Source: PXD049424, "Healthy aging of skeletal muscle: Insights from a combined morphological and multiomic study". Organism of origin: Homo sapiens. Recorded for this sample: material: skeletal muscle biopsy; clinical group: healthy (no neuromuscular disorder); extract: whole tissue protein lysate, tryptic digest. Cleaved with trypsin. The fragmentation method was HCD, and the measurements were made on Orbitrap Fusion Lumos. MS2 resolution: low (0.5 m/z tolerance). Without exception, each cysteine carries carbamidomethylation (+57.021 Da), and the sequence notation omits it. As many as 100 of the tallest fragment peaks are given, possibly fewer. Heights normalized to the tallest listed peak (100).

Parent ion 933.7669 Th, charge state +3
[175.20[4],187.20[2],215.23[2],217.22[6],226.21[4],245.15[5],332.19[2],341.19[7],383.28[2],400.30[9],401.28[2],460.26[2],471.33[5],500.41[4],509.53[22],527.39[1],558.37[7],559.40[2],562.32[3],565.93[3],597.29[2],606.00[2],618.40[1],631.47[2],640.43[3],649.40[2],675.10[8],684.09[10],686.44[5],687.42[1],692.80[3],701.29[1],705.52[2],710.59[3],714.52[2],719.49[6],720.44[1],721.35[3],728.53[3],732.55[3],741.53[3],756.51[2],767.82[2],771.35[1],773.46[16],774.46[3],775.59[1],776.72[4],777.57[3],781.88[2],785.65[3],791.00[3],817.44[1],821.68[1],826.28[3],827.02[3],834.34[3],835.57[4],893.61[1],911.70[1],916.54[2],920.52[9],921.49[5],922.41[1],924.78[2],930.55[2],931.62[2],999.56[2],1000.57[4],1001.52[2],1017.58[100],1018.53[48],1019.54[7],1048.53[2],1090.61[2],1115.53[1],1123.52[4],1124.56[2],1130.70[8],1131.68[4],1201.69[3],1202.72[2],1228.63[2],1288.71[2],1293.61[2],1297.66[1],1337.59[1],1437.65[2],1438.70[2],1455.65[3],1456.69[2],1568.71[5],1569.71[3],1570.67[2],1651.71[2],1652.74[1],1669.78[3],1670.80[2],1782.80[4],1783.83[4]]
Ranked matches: {"VDPQDGEGHLSSDSSSALPFSQSAPQR": "confident, 99%"}
Mods: none
Chemical formula: C116H179N35O46
Precursor mass error: +1.6 ppm
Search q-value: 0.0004
Organism: Homo sapiens
Observed mass: 2798.279 Da
Order taken from the database: V1-L10, S11-D13, P25-Q26
Annotated peaks:
175.20: y1
400.30: y3
401.28: y3 M+1
471.33: y4
509.53: y9++
558.37: y5
559.40: y5 M+1
565.93: y10++
686.44: y6
687.42: y6 M+1
773.46: y7
774.46: y7 M+1
791.00: b16-H2O++
835.57: b17++
920.52: y8
921.49: y8 M+1
999.56: y9-H2O
1000.57: y9-NH3
1001.52: y9-NH3 M+1
1017.58: y9
1018.53: y9 M+1
1048.53: b10
1130.70: y10
1131.68: y10 M+1
1201.69: y11
1202.72: y11 M+1
1288.71: y12
1337.59: b13
1651.71: b17-H2O
1669.78: b17
1670.80: b17 M+1
1782.80: b18
1783.83: b18 M+1